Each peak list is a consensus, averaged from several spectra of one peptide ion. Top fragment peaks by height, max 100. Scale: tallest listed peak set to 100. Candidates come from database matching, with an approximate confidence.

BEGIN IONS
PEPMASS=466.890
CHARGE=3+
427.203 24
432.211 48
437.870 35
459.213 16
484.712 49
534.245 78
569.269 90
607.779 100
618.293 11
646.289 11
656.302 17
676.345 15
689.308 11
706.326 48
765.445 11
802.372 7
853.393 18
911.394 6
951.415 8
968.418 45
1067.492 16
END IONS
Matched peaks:
y6^2	427.20
y3	432.21
y10^3	437.87
int. PFVD	459.21
y7^2	484.71
y8^2	534.25
y4	569.27
y9^2	607.78
y10^2	656.30
y5	706.33
y6	853.39
y7	968.42
y8	1067.49
Plausible peptides: {"SPFVDFHHQER": "confident, 99%"}
Chemical formula: C63H87N19O18; Theoretical neutral mass: 1397.6476 Da; Explained intensity: 88%; Bonds covered: 8 of 10

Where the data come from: Species sampled: Zea mays. Ion dissociation was performed by CID.